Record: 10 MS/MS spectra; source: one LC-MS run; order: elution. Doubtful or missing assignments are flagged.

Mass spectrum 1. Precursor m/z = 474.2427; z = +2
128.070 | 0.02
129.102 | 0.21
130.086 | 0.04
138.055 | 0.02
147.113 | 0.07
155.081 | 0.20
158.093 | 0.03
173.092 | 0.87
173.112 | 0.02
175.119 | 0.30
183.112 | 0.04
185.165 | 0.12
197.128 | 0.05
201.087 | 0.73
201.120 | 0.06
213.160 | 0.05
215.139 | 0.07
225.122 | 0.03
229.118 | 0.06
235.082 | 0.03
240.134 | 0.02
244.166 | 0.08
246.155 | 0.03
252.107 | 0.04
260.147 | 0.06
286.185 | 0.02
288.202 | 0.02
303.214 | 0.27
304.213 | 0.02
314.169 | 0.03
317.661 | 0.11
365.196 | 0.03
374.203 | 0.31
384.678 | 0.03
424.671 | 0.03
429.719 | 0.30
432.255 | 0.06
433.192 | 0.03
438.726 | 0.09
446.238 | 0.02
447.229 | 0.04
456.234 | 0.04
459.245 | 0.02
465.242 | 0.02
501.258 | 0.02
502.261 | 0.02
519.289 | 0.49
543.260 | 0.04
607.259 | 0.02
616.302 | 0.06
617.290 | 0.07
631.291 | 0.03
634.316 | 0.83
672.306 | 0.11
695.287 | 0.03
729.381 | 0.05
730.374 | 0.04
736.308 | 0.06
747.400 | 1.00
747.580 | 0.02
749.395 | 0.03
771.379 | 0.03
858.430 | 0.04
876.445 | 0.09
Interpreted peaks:
175.119 → y1
303.214 → y2
432.255 → y3
519.289 → y4
260.147 → y4++
634.316 → y5
317.661 → y5++
747.400 → y6
374.203 → y6++
876.445 → y7
438.726 → y7++
201.087 → b2
314.169 → b3
158.093 → y1-NH3
286.185 → y2-NH3
502.261 → y4-NH3
616.302 → y5-H2O
617.290 → y5-NH3
730.374 → y6-NH3
365.196 → y6-H2O++
858.430 → y7-H2O
429.719 → y7-H2O++
173.092 → a2
465.242 → precursor-H2O++
229.118 → int. LD
Best match: AELDSEKR
Match confidence: very high

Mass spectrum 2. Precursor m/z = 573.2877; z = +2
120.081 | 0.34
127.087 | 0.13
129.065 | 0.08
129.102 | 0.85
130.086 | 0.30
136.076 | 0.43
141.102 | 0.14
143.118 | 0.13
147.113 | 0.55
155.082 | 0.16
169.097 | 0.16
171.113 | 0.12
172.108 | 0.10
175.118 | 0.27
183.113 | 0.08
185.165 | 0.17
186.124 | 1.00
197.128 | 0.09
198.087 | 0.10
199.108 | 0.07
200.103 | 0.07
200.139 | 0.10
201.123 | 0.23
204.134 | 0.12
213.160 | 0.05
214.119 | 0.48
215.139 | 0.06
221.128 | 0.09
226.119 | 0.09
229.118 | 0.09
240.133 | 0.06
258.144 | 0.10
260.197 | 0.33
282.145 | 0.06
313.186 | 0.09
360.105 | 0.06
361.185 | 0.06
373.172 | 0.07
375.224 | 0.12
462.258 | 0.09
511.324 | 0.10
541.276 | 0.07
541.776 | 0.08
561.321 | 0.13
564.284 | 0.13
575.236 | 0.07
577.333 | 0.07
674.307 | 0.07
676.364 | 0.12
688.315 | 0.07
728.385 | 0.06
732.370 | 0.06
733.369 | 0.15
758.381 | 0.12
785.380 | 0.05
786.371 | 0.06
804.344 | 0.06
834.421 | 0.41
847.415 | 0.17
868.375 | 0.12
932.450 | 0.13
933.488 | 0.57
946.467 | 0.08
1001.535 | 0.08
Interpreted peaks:
147.113 → y1
260.197 → y2
375.224 → y3
732.370 → y6
946.467 → y8
200.103 → b2
129.102 → y1-H2O
130.086 → y1-NH3
282.145 → b3-NH3
868.375 → b8-H2O
172.108 → a2
564.284 → precursor-H2O++
Best match: QAVDEDIDLK
Match confidence: very high

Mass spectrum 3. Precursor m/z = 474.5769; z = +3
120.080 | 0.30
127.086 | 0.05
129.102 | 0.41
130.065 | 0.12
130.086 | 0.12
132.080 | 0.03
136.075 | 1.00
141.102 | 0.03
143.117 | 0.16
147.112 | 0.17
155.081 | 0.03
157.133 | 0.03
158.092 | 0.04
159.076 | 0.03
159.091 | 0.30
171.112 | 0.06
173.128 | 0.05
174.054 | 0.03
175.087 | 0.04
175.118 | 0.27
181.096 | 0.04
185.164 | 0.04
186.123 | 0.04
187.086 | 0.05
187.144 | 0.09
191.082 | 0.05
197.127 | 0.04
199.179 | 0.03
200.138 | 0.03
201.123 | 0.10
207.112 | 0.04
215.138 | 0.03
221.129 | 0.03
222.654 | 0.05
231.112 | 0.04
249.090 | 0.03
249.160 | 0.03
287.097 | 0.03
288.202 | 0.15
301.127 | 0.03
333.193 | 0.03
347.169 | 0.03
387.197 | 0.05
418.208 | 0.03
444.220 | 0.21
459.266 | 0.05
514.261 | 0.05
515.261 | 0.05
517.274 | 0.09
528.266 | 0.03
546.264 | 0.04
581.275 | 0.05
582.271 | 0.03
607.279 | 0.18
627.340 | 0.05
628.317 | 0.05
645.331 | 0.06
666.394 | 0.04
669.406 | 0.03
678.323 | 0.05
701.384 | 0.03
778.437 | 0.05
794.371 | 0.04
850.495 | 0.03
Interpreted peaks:
175.118 → y1
288.202 → y2
517.274 → y4
645.331 → y5
200.138 → b2
418.208 → b3
515.261 → b4
678.323 → b5
158.092 → y1-NH3
444.220 → b7-H2O++
136.075 → immonium Y
159.091 → immonium W
Best match: KAW(diox)PYVQNDLR
Match confidence: high

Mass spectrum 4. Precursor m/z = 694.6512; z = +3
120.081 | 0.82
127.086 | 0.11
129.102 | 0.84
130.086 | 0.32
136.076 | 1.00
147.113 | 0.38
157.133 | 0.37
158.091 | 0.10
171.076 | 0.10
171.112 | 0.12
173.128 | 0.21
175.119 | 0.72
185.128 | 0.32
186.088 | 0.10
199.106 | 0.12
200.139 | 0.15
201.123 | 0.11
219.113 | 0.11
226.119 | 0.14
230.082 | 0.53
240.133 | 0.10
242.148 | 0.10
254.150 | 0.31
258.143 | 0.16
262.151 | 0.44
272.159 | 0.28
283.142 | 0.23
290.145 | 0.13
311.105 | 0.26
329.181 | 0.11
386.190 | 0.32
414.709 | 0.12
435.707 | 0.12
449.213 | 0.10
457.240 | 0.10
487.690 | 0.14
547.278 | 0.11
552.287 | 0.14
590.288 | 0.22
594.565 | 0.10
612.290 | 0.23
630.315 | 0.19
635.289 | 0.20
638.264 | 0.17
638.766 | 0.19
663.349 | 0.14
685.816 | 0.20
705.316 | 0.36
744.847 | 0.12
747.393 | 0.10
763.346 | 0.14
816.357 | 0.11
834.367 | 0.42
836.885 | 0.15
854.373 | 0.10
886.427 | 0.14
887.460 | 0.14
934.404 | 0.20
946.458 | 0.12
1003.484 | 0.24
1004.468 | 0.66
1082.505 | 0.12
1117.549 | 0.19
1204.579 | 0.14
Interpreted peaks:
147.113 → y1
552.287 → y5
449.213 → b3
635.289 → b5
763.346 → b6
934.404 → b8
129.102 → y1-H2O
130.086 → y1-NH3
120.081 → immonium F
136.076 → immonium Y
Best match: RYEADQGNFSTLM(ox)AGNYK via the M+1 peak
Match confidence: low

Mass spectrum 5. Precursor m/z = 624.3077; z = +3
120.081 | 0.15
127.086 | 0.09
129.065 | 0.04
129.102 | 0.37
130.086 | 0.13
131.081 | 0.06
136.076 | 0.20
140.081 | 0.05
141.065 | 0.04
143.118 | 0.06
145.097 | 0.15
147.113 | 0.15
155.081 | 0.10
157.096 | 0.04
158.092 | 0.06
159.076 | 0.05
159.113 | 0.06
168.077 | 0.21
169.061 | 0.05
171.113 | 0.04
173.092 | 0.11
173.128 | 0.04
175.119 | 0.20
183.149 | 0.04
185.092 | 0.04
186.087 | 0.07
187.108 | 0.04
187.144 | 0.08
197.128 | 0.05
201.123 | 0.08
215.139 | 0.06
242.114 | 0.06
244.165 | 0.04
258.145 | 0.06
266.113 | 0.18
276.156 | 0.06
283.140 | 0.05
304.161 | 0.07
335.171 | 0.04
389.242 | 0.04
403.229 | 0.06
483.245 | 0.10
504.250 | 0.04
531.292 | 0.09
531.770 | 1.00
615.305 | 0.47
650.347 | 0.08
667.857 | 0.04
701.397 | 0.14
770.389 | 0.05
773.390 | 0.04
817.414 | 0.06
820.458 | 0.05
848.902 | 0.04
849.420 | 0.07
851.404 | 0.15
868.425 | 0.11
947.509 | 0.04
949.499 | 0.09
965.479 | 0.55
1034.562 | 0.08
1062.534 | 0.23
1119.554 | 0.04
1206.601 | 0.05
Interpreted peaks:
147.113 → y1
276.156 → y2
389.242 → y3
650.347 → y5
820.458 → y7
949.499 → y8
1206.601 → y10
667.857 → y11++
173.092 → b2
129.102 → y1-H2O
130.086 → y1-NH3
258.145 → y2-H2O
155.081 → b2-H2O
242.114 → b3-H2O
145.097 → a2
120.081 → immonium F
Best match: ATSAGM(ox)KEQEAVNFLEK via the M+2 peak
Match confidence: very high

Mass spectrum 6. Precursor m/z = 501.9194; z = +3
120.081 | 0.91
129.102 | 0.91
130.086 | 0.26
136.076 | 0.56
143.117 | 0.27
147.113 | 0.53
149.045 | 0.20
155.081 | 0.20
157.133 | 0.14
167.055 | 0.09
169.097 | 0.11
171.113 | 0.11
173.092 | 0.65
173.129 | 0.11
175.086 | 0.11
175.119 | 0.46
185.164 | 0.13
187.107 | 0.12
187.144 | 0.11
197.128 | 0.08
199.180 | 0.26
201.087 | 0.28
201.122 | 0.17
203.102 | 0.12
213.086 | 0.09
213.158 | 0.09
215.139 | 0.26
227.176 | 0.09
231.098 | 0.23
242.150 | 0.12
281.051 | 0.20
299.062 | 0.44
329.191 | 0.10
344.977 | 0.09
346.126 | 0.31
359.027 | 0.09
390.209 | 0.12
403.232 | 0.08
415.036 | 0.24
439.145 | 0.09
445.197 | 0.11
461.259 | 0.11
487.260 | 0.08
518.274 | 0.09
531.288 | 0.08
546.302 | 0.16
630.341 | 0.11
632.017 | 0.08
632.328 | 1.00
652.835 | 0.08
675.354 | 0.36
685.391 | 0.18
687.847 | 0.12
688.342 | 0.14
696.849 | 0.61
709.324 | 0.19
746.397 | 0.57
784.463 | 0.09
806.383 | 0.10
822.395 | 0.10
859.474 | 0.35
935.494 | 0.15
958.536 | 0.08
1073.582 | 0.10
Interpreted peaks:
147.113 → y1
675.354 → y5
746.397 → y6
859.474 → y7
958.536 → y8
1073.582 → y9
201.087 → b2
129.102 → y1-H2O
130.086 → y1-NH3
173.092 → a2
242.150 → int. IAG
346.126 → int. TED
Best match: AETEDVIAGW(diox)RPK
Match confidence: high

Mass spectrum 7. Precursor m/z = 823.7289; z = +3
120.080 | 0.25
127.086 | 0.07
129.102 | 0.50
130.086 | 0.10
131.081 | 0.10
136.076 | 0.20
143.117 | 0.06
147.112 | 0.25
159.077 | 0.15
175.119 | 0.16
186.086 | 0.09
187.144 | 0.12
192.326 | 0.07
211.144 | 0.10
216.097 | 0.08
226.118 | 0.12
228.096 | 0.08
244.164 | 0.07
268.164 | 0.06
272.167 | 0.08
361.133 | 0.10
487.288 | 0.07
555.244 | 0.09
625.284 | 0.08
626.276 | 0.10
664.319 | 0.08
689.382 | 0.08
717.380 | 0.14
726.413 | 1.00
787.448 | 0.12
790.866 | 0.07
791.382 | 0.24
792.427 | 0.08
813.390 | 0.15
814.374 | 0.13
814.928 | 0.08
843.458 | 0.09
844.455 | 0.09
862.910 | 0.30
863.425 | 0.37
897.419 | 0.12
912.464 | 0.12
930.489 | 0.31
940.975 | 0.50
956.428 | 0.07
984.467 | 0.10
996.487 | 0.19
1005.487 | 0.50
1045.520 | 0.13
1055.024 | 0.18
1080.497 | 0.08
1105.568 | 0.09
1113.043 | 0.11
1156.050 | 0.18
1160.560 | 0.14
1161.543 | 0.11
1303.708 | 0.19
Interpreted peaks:
175.119 → y1
689.382 → y6
843.458 → y8
930.489 → y9
1045.520 → y10
813.390 → y15++
862.910 → y16++
912.464 → y17++
940.975 → y18++
1005.487 → y19++
1055.024 → y20++
1156.050 → y22++
159.077 → b2
361.133 → b4
996.487 → y19-H2O++
228.096 → b3-H2O
131.081 → a2
Best match: GTSDVEGVVTLTQDDSGPTTVNVR with a sodium ion in place of a proton (+21.982 Da); the site is not settled
Match confidence: high

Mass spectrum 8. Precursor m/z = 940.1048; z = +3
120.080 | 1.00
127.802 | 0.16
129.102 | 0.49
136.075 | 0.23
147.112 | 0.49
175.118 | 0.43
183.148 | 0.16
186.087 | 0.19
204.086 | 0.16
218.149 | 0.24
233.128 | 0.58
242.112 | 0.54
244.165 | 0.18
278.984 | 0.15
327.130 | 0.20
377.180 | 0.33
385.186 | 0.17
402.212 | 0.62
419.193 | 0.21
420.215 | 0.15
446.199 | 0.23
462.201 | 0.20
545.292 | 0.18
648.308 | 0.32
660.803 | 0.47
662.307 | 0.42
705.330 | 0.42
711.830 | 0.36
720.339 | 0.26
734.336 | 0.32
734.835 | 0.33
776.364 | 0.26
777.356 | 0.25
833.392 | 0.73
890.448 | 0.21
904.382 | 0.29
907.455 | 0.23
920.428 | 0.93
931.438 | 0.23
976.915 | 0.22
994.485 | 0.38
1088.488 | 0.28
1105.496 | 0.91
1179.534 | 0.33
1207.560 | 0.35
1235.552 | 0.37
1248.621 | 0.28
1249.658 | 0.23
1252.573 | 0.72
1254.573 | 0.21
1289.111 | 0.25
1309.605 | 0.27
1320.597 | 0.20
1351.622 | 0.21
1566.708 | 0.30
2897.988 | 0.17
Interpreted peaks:
147.112 → y1
218.149 → y2
648.308 → y5
705.330 → y6
776.364 → y7
833.392 → y8
920.428 → y9
1105.496 → y11
1252.573 → y12
1351.622 → y13
1207.560 → y22++
1289.111 → y23++
242.112 → b3
462.201 → b5
994.485 → b9
1320.597 → b12
660.803 → b12++
734.336 → b13++
1566.708 → b14
129.102 → y1-H2O
402.212 → y3-H2O
1088.488 → y11-NH3
1235.552 → y12-NH3
186.087 → int. GQ
327.130 → int. PDN
377.180 → int. QTF
446.199 → int. PYGQ
720.339 → int. PDNFVF
120.080 → immonium F
136.075 → immonium Y
734.835 → b13++ 13C
Best match: SGPYGQTFRPDNFVFGQSGAGNNW(ox)AK
Match confidence: moderate

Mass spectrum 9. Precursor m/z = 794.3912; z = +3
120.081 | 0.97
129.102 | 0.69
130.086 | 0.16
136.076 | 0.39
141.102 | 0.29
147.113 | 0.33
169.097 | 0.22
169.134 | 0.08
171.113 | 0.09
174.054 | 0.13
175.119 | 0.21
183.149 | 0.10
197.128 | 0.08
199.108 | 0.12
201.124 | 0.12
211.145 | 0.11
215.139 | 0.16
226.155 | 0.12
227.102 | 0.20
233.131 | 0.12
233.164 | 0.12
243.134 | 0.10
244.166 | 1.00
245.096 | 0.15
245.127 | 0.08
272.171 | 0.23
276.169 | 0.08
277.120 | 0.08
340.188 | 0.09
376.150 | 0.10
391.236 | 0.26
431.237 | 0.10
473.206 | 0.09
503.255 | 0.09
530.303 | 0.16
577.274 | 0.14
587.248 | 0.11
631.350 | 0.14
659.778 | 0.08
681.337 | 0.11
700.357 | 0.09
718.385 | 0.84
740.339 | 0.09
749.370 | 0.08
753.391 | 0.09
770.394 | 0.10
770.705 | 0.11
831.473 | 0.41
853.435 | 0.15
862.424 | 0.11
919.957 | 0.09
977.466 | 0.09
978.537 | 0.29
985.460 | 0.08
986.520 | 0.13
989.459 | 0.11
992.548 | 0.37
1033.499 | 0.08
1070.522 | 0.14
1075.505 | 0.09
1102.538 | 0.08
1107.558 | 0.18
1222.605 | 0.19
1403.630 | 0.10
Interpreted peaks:
175.119 → y1
431.237 → y3
530.303 → y4
631.350 → y5
718.385 → y6
831.473 → y7
978.537 → y8
243.134 → b2
700.357 → b6
989.459 → b8
1102.538 → b9
1403.630 → b12
215.139 → a2
120.081 → immonium F
Best match: ELVKDDAW(diox)LDGEFISTVQQR
Match confidence: high

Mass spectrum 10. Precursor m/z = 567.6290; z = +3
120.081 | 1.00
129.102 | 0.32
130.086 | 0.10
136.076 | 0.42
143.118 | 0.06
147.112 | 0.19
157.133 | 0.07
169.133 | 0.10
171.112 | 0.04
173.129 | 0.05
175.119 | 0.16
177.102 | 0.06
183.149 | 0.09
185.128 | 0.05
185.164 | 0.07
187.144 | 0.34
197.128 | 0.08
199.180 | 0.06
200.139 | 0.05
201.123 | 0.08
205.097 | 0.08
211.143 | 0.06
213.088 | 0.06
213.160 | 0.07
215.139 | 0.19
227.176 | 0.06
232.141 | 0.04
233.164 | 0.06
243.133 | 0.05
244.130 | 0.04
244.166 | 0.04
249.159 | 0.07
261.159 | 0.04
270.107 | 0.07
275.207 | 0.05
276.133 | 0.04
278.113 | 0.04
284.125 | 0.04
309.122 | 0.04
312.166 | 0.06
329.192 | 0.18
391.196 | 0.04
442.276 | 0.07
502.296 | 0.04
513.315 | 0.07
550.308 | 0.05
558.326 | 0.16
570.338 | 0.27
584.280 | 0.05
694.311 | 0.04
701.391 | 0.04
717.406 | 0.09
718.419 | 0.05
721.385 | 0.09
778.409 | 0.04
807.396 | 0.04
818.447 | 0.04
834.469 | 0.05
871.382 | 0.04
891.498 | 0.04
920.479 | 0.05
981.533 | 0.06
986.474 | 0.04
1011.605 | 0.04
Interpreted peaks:
175.119 → y1
232.141 → y2
329.192 → y3
442.276 → y4
513.315 → y5
570.338 → y6
717.406 → y7
550.308 → y11++
244.130 → b2
871.382 → b8
312.166 → y3-NH3
584.280 → b5-H2O
270.107 → int. PGD
276.133 → int. FGA
120.081 → immonium F
Best match: KDW(ox)GVPGDLFGALPGR
Match confidence: moderate

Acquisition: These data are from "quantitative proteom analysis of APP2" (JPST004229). This one is from Arabidopsis thaliana. Digestion of the proteins employed trypsin. Run on Orbitrap Exploris 480, fragmented with HCD.